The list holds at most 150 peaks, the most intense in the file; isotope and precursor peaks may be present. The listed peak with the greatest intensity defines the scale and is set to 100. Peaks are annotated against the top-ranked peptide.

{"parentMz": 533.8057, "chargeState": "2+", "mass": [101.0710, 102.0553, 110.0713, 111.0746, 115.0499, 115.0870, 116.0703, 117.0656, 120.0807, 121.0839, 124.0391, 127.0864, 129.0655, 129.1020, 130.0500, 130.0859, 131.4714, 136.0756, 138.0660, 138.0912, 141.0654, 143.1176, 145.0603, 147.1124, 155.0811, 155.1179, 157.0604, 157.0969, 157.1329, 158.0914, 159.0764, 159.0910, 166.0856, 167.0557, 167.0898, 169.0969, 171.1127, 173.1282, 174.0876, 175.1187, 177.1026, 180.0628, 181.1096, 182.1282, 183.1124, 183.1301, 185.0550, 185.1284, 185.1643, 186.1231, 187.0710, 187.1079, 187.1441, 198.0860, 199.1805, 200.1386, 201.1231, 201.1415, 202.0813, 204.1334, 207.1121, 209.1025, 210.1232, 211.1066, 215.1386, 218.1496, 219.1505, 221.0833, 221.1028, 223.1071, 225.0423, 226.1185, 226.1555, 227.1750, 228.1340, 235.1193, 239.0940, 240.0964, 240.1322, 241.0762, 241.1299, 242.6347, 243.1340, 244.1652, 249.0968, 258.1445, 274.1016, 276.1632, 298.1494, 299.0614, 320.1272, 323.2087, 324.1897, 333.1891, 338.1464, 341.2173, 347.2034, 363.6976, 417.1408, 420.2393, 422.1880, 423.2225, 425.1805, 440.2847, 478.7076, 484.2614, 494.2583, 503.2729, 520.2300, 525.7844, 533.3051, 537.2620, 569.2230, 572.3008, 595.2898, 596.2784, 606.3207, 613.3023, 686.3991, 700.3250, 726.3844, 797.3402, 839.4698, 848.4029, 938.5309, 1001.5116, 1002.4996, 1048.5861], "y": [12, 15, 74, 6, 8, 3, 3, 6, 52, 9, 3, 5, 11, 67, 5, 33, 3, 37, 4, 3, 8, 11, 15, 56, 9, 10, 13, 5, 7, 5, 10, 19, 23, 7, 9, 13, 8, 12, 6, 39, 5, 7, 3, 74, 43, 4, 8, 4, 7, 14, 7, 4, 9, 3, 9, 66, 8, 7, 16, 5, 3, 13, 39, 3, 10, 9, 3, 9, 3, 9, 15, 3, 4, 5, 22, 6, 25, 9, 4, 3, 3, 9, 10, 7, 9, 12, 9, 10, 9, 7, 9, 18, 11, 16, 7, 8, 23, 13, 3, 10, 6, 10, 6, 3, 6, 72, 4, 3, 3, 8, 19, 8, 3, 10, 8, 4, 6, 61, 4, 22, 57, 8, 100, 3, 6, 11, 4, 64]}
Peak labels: 175.1187 y1 +R | 276.1632 y2 +T | 347.2034 y3 +A | 484.2614 y4 +H | 242.6347 y4 2+ | 613.3023 y5 +E | 726.3844 y6 +L | 363.6976 y6 2+ | 839.4698 y7 +L | 420.2393 y7 2+ | 938.5309 y8 +V | 228.1340 b2 +QV | 341.2173 b3 +L | 158.0914 y1-NH3 | 595.2898 y5-H2O | 596.2784 y5-NH3 | 298.1494 y5-H2O 2+ | 210.1232 b2-H2O | 211.1066 b2-NH3 | 323.2087 b3-H2O | 324.1897 b3-NH3 | 101.0710 a1 | 200.1386 a2 | 338.1464 EHA internal | 102.0553 imm. E | 110.0713 imm. H | 111.0746 imm. H 13C | 201.1415 a2 13C
Peptide matches:
1) QVLLEHATR | 0.99
Mods: none
Precursor mass error: +3.5 ppm
Matched intensity: 38%
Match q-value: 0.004
Order not fixed by the main ion series: none

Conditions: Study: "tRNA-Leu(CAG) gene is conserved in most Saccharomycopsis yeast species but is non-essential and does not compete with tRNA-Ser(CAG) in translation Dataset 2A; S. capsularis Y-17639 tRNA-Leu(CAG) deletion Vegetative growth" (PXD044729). Species of origin: Saccharomycopsis capsularis. Recorded for this sample: strain: NRRL Y-17639; genotype: tRNA-Leu(CAG) deletion; material: cells; medium: YPD agar; time: 3 days vegetative growth. Proteins were digested with trypsin. For these measurements the instrument was Q Exactive. The peak lists were processed by MaxQuant, which moves fragments of known charge to their 1+ m/z.